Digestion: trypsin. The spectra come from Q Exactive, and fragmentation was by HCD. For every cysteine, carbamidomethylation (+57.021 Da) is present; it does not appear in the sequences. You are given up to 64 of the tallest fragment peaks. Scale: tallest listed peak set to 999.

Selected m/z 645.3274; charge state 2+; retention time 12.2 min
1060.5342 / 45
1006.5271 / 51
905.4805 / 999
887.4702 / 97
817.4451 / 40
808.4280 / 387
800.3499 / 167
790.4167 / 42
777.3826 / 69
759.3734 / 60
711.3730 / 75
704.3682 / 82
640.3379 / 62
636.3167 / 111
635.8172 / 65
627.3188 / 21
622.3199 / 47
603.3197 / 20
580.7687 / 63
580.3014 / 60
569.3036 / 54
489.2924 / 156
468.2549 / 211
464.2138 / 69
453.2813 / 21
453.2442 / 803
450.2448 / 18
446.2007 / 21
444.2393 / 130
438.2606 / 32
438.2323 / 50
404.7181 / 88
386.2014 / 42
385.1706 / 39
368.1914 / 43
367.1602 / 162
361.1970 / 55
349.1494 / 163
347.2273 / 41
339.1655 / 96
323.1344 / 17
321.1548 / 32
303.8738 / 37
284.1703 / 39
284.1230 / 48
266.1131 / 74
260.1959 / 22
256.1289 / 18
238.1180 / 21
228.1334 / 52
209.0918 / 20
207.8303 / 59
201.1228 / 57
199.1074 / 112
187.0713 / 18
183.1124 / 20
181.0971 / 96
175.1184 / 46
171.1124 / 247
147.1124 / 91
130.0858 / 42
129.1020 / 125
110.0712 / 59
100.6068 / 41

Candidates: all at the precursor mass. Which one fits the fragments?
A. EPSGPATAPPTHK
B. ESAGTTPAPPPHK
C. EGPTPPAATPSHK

(C)
How many b and y ions match? 2 for A, 2 for B and 14 for C.

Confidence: almost certain
Fragment matches:
mz,ion
110.0712,immonium H
129.1020,y1-H2O
130.0858,y1-NH3
147.1124,y1
171.1124,int. PT-CO
181.0971,int. PT-H2O
187.0713,b2
199.1074,int. PT
256.1289,a3
266.1131,b3-H2O
284.1230,b3
284.1703,y2
367.1602,b4-H2O
385.1706,b4
404.7181,y8 2+
438.2323,int. PPAAT
444.2393,y9-H2O 2+
450.2448,y4-H2O
453.2442,y9 2+
464.2138,b5-H2O
468.2549,y4
569.3036,y5
636.3167,parent-H2O 2+
640.3379,y6
711.3730,y7
790.4167,y8-H2O
808.4280,y8
887.4702,y9-H2O
905.4805,y9
1006.5271,y10